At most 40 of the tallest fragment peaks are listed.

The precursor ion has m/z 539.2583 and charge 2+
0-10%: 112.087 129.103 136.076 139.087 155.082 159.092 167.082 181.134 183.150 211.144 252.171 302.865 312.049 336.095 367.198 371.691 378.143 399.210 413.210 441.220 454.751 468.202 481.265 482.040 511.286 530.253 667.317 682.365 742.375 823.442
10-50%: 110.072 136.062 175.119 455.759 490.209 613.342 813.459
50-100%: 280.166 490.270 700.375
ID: S[Phospho]PISTLSHR (confidence 99%)
Monoisotopic mass: 1076.5016 Da
Precursor error: +0.4 ppm
Cleavages seen: 6 of 8
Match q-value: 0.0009
Protein's organism: Homo sapiens
Specificity: one end was not made by the enzyme
Order not shown by the fragments: T5-L6, S7-H8
Peak annotations:
y1: 175.12
y3: 399.21
y5: 613.34
y6: 700.38
y7: 813.46
y8(2+): 455.76
b3: 378.14
y6-18: 682.37
b2-98: 167.08
b3-98: 280.17
b4-98: 367.20
parent-98(2+): 490.27
parent-18(2+): 530.25
int PI-28: 183.15
int PI: 211.14
imm. H: 110.07
imm. R-17: 112.09

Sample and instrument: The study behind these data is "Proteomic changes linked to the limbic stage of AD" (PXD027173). Species sampled: Homo sapiens. The sample: material: brain tissue, entorhinal cortex; clinical group: Alzheimer's disease (Braak stage III-IV); extract: Fe(III)-IMAC phosphopeptide enrichment. enzyme=trypsin. The spectra come from Q Exactive HF, and fragmentation was by HCD.